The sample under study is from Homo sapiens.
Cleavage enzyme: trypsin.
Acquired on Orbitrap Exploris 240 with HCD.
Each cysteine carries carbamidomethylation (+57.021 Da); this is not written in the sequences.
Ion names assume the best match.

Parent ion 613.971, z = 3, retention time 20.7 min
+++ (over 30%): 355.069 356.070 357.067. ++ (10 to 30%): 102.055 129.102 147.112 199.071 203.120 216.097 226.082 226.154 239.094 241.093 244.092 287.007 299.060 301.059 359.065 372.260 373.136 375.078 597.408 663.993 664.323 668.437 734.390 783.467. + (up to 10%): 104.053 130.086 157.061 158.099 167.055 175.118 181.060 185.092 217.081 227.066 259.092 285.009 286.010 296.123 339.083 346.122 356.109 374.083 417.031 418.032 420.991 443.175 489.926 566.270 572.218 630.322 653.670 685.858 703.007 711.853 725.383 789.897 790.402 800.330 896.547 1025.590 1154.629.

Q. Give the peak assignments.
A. imm(E) at 102.055 | y1-H2O at 129.102 | y1-NH3 at 130.086 | y1 at 147.112 | a2 at 216.097 | b2-H2O at 226.082 | b2-NH3 at 227.066 | b2 at 244.092 | int. SEE at 346.122 | b3-NH3 at 356.109 | y3 at 372.260 | b3 at 373.136 | int. EEPS at 443.175 | y13^3 at 489.926 | int. PSEEE at 572.218 | y5 at 597.408 | y6 at 668.437 | y12^2 at 685.858 | y13-H2O^2 at 725.383 | y13^2 at 734.390 | y7 at 783.467 | y14-H2O^2 at 789.897 | y14-NH3^2 at 790.402 | y8 at 896.547 | y9 at 1025.590 | y10 at 1154.629

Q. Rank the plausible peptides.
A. {"NEEPSEEEIDAPKPKK": "high, 99%"}